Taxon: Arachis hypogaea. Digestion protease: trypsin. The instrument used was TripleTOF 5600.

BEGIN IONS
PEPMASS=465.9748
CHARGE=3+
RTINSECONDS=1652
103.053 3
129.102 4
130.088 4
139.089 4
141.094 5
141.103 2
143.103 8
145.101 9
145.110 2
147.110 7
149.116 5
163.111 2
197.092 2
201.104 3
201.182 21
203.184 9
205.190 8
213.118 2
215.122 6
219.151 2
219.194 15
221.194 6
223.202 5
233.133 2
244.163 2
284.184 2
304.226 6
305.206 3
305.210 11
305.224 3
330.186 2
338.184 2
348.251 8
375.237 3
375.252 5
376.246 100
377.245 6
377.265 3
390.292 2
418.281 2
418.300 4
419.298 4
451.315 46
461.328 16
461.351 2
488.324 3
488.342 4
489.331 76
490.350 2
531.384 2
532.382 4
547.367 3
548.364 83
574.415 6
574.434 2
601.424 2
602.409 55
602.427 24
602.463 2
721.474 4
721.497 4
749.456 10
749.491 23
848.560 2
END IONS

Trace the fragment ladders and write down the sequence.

Since the precursor at m/z 465.9748 has charge 3+, its neutral mass is 1394.903 Da.

b ions in order from the N-terminus, measured from a proton (1.007):
b1 376.246: +375.239 = A with the terminal +304.21
b2 489.331: +113.085 = L/I
b3 602.409: +113.078 = L/I
b4 749.491: +147.082 = F
b5 848.560: +99.069 = V
Last b -> MH+ - H2O (whole peptide): 529.34 = perhaps K(+304.21) + P (order unknown)

The steps fix (+304.21)-ALLFV{529.34}, where a mass stands for residues that they leave open. L = Leu or Ile.

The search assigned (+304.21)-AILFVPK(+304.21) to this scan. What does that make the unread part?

PK(+304.21) weighs 529.353, for the gap of 529.34.
Peptide mass: 1394.911 Da (calculated).

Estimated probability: 0.99
Peaks accounted for:
y1+ +K(+304.21): 451.315
y2+ +P: 548.364
b1+ +(+304.21)-A: 376.246
b2+ +I: 489.331
b3+ +L: 602.409
b4+ +F: 749.491
b5+ +V: 848.560
a1+: 348.251
a2+: 461.328
a3+: 574.415
a4+: 721.497
intact tag: 305.210
b1+ iso1: 377.245